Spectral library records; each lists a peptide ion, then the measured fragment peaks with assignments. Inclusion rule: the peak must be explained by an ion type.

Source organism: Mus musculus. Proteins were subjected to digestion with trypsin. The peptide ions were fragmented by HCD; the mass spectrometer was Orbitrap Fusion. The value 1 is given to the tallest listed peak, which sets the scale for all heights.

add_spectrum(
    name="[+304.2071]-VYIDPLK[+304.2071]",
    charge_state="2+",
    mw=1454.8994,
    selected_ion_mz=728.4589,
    productMz=[305.216,376.290,404.285,451.323,564.407,567.349,661.459,680.435,776.485,795.459,889.573,1052.631],
    height=[0.162,0.152,0.455,0.569,0.231,0.333,1.000,0.129,0.141,0.659,0.085,0.152],
    ion=["whole tag","a1","b1","y1","y2","b2","y3","b3","y4","b4","y5","y6"]
)
Match confidence: 0.99